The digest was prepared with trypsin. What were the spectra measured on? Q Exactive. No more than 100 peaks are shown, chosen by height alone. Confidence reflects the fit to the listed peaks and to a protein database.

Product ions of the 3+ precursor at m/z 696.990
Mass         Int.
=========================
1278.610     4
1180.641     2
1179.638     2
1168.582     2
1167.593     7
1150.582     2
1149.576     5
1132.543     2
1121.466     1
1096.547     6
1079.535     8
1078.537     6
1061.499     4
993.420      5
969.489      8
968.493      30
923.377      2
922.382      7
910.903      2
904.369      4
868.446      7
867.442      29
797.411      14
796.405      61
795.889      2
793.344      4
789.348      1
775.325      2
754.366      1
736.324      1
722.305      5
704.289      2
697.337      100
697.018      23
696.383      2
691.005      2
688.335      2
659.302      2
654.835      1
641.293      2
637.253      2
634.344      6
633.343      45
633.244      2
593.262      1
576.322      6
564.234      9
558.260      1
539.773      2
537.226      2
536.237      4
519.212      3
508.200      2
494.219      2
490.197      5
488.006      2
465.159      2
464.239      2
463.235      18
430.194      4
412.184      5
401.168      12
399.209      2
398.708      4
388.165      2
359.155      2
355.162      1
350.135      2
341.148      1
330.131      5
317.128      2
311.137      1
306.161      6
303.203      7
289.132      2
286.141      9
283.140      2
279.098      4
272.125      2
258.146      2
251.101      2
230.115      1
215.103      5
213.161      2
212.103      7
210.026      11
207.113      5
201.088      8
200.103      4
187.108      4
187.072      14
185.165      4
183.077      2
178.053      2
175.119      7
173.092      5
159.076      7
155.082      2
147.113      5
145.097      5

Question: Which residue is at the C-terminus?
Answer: Lysine, K.

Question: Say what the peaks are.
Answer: y1 +K = 147.113, y3 +GV = 303.203, y4 +C[+57.0215] = 463.235, y5 +I = 576.322, y6 +G = 633.343, y7 +Y = 796.405, y7 2+ = 398.708, y8 +A = 867.442, y9 +T = 968.493, y10 +Q = 1096.547, y11 +A = 1167.593, b2 +AD = 187.072, b3 +V = 286.141, b4 +D = 401.168, b5 +Y = 564.234, b7 +GT = 722.305, b8 +A = 793.344, b9 +E = 922.382, b10 +A = 993.420, y10-H2O = 1078.537, y10-NH3 = 1079.535, y10-H2O 2+ = 539.773, y11-H2O = 1149.576, y12-H2O = 1278.610, y15-H2O 2+ = 754.366, b7-H2O = 704.289, b8-H2O = 775.325, b9-H2O = 904.369, a2 = 159.076, a3 = 258.146, a5 = 536.237, int TA-CO = 145.097, int TA-H2O = 155.082, int TA = 173.092, int AE-H2O = 183.077, int DV-CO = 187.108, int AQ = 200.103, int AE = 201.088, int QT-H2O = 212.103, int DV = 215.103, int QT = 230.115, int DY-CO = 251.101, int AEA = 272.125, int DY = 279.098, int C[+57.0215]GV = 317.128, int DVD = 330.131, int GIC[+57.0215]G = 388.165, int EAQT = 430.194, y7 2+ isotope = 399.209, y4 isotope = 464.239, y6 isotope = 634.344, y7 isotope = 797.411, y8 isotope = 868.446, y9 isotope = 969.489, y11-H2O isotope = 1150.582

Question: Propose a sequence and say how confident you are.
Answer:
#1 ADVDYGTAEAQTAYGIC[+57.0215]GVK: 0.99

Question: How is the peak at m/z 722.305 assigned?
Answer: m/z 722.305 is labelled b7, which refers to the first 7 residues (ADVDYGT), charge 1+.

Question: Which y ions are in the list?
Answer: y1, y3, y4, y5, y6, y7, y8, y9, y10 and y11.

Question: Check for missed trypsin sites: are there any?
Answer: No missed sites.